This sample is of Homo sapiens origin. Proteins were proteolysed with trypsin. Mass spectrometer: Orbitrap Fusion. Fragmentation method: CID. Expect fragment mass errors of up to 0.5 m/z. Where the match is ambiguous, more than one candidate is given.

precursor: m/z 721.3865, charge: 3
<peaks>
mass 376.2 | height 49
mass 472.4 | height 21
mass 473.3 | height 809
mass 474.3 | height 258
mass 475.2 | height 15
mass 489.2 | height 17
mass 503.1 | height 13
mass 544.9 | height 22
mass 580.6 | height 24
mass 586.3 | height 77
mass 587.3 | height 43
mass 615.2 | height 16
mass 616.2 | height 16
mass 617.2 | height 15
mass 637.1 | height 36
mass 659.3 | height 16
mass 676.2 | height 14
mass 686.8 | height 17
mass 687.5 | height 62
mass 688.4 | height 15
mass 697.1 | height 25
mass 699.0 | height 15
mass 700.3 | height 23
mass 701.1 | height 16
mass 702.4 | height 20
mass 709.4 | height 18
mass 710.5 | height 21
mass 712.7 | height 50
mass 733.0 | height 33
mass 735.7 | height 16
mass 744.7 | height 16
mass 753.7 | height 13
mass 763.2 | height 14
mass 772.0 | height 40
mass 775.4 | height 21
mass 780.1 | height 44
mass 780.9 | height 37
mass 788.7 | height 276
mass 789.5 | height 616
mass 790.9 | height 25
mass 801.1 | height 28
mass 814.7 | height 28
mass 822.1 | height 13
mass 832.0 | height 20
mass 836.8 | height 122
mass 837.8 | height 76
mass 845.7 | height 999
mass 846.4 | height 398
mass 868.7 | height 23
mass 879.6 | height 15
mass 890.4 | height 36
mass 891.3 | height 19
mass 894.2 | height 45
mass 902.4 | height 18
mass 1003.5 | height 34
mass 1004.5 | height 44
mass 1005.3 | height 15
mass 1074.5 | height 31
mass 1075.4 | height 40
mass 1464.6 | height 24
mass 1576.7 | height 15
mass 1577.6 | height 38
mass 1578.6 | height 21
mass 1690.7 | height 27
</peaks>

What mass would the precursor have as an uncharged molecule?
Applying (m/z − 1.00728) × 3 yields 2161.138 Da.

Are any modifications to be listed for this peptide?
Yes, record carbamidomethylation on C12 and a TMT 6/10/11-plex tag on K17.

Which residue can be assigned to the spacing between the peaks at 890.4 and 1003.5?
Gap 113.1: leucine or isoleucine (L/I), residue mass 113.1.

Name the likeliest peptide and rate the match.
FLDGNELTLADC(+57.02)NLLPK(+229.16)
Posterior probability: 99%

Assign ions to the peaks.
845.7 b(15)++; 473.3 y(2); 788.7 b(14)++; 474.3 y(2) isotope; 836.8 b(15)-H2O++ or b(15)-NH3++; 586.3 y(3); 687.5 y(10)++; 637.1 y(9)++; 890.4 b(8); 1003.5 b(9); 1074.5 b(10); 580.6 y(8)++; 544.9 y(7)++; 891.3 b(8) isotope; 1576.7 b(14); 676.2 b(6)

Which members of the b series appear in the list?
b6, b8, b9, b10, b14 and b15.

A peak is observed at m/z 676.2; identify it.
Ion b(6) is the peak at m/z 676.2: the first 6 residues (FLDGNE), charge 1+.

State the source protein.
Chloride intracellular channel protein 1 (CLIC1, O00299), residues 167 to 183.